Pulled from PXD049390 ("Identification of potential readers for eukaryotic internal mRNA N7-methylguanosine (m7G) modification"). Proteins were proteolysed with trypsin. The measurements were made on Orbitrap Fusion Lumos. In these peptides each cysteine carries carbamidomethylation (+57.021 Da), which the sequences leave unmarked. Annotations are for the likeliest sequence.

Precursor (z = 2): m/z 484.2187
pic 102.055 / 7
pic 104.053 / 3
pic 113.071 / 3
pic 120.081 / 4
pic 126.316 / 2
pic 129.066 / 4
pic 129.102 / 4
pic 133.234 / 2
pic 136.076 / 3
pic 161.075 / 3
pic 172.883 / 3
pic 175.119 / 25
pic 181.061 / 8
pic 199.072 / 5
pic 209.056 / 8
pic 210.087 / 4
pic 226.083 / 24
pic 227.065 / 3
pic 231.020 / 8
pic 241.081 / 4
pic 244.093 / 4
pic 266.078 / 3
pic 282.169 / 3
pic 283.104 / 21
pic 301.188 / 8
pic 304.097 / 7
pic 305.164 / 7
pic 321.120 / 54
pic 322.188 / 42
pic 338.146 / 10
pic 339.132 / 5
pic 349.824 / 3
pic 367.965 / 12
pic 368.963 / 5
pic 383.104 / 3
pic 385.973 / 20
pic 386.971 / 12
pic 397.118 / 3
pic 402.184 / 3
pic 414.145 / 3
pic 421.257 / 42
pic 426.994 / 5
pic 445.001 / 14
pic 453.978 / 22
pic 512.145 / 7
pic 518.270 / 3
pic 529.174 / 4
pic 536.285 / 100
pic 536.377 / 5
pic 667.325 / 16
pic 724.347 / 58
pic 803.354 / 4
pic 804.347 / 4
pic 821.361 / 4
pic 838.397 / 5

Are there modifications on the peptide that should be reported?
None.

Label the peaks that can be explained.
175.119	y1+ +R
322.188	y2+ +F
421.257	y3+ +V
536.285	y4+ +D
667.325	y5+ +M
724.347	y6+ +G
838.397	y7+ +N
244.093	b2+ +EN
305.164	y2-NH3+
518.270	y4-H2O+
821.361	y7-NH3+
226.083	b2-H2O+
227.065	b2-NH3+
283.104	b3-H2O+
414.145	b4-H2O+
529.174	b5-H2O+
102.055	a1+
304.097	internal GMD
104.053	immonium M
120.081	immonium F

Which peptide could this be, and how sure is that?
{"ENGMDVFR": "very strong"}

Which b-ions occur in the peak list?
b2.

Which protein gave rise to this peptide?
Pyruvate carboxylase, mitochondrial (PC, P11498), residues 668 to 675.